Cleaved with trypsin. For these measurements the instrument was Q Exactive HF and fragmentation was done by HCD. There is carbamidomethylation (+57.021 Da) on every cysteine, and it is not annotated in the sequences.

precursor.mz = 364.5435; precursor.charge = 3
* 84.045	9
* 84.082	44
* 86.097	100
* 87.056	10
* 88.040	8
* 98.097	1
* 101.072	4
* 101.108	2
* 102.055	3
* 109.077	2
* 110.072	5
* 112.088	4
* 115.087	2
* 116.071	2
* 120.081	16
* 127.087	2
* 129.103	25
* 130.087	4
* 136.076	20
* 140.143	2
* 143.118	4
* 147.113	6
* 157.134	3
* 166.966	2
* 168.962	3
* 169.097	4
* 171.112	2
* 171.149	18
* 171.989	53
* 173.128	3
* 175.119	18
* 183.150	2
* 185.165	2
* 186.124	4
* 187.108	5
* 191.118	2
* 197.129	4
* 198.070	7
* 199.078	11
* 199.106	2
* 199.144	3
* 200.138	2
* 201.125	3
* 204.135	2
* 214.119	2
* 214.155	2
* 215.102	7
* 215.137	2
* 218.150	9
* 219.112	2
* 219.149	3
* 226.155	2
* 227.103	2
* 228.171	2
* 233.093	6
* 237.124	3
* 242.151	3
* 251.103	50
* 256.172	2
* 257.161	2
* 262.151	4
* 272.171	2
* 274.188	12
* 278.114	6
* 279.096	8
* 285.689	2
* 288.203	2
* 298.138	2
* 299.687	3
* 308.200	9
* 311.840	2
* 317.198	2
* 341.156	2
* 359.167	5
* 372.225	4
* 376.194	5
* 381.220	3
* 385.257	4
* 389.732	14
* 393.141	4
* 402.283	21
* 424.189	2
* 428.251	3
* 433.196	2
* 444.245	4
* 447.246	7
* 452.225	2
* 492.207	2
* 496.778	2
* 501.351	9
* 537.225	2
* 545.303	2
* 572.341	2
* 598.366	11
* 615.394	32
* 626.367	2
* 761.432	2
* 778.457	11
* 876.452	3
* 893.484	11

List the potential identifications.
VVDYNVKVR
Reliability: 0.99

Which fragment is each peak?
175.12 = y1; 274.19 = y2; 402.28 = y3; 501.35 = y4; 615.39 = y5; 308.20 = y5(2+); 778.46 = y6; 389.73 = y6(2+); 893.48 = y7; 447.25 = y7(2+); 496.78 = y8(2+); 199.14 = b2; 257.16 = y2-NH3; 385.26 = y3-NH3; 598.37 = y5-NH3; 299.69 = y5-NH3(2+); 761.43 = y6-NH3; 381.22 = y6-NH3(2+); 876.45 = y7-NH3; 171.15 = a2; 393.14 = internal DYN; 492.21 = internal VDYN; 84.08 = K-NH3 immonium; 87.06 = N immonium; 88.04 = D immonium; 101.11 = K immonium; 112.09 = R-NH3 immonium; 136.08 = Y immonium

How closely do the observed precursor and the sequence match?
Taking 364.5451 as the calculated m/z, the error equals -4.4 ppm.